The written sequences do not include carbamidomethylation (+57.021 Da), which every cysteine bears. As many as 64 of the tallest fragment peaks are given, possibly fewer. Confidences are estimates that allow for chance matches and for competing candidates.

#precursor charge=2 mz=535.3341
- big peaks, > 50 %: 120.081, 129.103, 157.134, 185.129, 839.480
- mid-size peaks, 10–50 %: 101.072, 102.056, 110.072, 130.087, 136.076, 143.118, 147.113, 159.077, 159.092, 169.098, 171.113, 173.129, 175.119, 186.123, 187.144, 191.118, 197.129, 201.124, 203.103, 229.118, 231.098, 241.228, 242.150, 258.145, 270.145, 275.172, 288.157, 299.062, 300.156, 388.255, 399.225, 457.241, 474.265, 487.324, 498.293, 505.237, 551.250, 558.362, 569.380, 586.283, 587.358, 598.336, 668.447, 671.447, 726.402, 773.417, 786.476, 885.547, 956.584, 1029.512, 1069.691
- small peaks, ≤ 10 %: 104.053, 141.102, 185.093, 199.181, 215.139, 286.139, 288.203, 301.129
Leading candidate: LAVDIAVLQK
Conf.: very high
Other candidates: -
Modifications: none | Molecular formula: C49H88N12O14 | Monoisotopic mass: 1068.6543 Da | Mass error: -0.6 ppm | Share of listed intensity explained: 40% | Bond coverage: 9 of 9 | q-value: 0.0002 | Protein: Uncharacterized protein (TB927.1.3260, Q4GYP7) | Protein positions: 1079-1088 | Taxon: Trypanosoma brucei
What each peak is: 101.072 imm. Q; 129.103 y1-H2O; 130.087 y1-NH3; 147.113 y1; 157.134 a2; 185.129 b2; 258.145 y2-NH3; 275.172 y2; 286.139 int AVD; 300.156 int DIA; 388.255 y3; 399.225 b4; 487.324 y4; 558.362 y5; 671.447 y6; 786.476 y7; 885.547 y8; 956.584 y9

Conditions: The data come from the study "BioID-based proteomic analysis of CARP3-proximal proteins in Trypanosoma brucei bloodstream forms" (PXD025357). Sample origin: Trypanosoma brucei. BioID streptavidin enrichment; short SDS-PAGE single band, reduction, alkylation, in-gel trypsin digest; nanoLC C18 108 min gradient on Q Exactive, positive mode, top-12 data-dependent HCD. Sample conditions: material: cells; time: bloodstream form. Enzyme: trypsin. Spectrometer: Q Exactive. Multiply charged fragments may be listed at their singly charged m/z, since the data were charge-deconvoluted.